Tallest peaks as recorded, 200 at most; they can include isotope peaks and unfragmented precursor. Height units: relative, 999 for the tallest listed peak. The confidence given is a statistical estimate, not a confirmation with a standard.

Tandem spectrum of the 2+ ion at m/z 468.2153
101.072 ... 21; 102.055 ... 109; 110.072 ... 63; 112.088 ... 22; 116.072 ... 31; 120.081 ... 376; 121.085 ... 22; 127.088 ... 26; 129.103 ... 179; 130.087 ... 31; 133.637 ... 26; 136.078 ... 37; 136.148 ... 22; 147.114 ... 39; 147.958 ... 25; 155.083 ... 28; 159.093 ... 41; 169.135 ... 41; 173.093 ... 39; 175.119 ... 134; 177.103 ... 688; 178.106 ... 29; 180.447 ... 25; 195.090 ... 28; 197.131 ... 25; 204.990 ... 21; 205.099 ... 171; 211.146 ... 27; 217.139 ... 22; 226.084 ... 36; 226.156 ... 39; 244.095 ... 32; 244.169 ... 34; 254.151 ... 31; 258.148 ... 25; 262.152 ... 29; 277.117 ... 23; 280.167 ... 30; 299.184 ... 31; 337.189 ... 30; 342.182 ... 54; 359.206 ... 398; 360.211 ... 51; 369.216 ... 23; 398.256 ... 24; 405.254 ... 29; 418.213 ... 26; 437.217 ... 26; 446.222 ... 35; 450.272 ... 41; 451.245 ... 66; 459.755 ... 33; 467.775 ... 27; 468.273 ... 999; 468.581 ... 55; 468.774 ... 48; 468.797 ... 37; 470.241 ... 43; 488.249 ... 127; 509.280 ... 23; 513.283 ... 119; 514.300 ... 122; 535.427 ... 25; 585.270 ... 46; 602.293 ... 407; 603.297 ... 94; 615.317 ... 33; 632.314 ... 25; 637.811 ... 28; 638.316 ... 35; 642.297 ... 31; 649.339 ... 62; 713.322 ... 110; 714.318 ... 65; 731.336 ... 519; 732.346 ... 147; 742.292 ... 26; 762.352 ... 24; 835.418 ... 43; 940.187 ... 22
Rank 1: GFENEPSR (99%)
Modifications: none
Calculated monoisotopic mass: 934.4145 Da
Share of listed intensity explained: 54%
Bonds covered: 6 of 7
From protein: CxxC-x17-CxxC domain protein (DEACI_2588, A0A8S0XXR9)
Protein's organism: Acididesulfobacillus acetoxydans
Measured neutral mass: 934.416 Da
Fragment ions:
177.103  a2
731.336  y6
602.293  y5
359.206  y3
120.081  immonium F
205.099  b2
732.346  y6 iso1
175.119  y1
488.249  y4
713.322  y6-H2O
102.055  immonium E
603.297  y5 iso1
342.182  y3-NH3
360.211  y3 iso1
585.270  y5-NH3
470.241  y4-H2O
226.084  internal EN-H2O
244.095  internal EN
178.106  a2 iso1
262.152  y2
277.117  internal FE
121.085  immonium F iso1
112.088  immonium R-NH3

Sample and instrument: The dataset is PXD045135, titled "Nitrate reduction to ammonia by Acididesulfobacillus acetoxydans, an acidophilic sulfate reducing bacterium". Sample from Acididesulfobacillus acetoxydans. The sample: strain: DSM 29876; material: cells; medium: anoxic basal medium with glycerol and yeast extract; time: mid-exponential phase; treatment: sulfate as electron acceptor (20 mM sulfate). The protease used was trypsin. Fragmentation was carried out by HCD, with Orbitrap Exploris 480 as the instrument.